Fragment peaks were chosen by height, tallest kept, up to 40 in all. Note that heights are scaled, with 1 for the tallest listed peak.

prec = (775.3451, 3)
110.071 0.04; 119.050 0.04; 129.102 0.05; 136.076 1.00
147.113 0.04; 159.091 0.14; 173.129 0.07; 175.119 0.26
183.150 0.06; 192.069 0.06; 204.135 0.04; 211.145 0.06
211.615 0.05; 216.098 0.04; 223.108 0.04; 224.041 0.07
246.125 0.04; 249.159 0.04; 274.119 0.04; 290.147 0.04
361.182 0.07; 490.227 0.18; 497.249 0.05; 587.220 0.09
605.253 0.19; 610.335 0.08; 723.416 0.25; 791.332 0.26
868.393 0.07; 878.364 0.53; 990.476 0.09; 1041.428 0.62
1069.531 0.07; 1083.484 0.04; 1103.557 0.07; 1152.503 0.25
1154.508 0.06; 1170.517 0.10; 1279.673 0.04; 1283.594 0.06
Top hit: YN(+0.98)GGGHPLASGASIYSWDEADR - 95%
Molecular formula: C101H142N28O36; Calculated mass: 2323.0142 Da; Matched intensity: 78%; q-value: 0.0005; From protein: Bifunctional oligoribonuclease and PAP phosphatase NrnA (nrnA, O34600); Location: 279-300; Residues the ladder does not order: Y1-H6, P7-A9, S10-A12
Ions assigned: 110.071 (immonium H); 136.076 (immonium Y); 159.091 (immonium W); 175.119 (y1); 183.150 (internal-PL-CO); 211.145 (internal-PL); 216.098 (internal-ASG); 246.125 (internal-SW-CO); 274.119 (internal-SW); 290.147 (y2); 361.182 (y3); 490.227 (y4); 587.220 (b6); 605.253 (y5); 791.332 (y6); 868.393 (b9); 878.364 (y7); 1041.428 (y8); 1083.484 (b12); 1152.503 (b13-H2O); 1154.508 (y9); 1170.517 (b13); 1283.594 (b14)

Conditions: This one is from Bacillus subtilis subsp. subtilis str. 168. The study maps protein–protein interactions in Bacillus subtilis by combining in-cell crosslinking MS, co-fractionation MS and AlphaFold-Multimer structure prediction. In this co-fractionation dataset, lysates of cells crosslinked in vivo with DSSO and of untreated cells (three replicates each) were separated by size exclusion chromatography and fractions analysed by label-free LC-MS/MS to compare co-elution profiles. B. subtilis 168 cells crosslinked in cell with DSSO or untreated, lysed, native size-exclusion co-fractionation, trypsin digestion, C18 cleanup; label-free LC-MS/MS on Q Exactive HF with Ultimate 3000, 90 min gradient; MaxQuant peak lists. The sample: strain: 168. Protein cleavage by trypsin.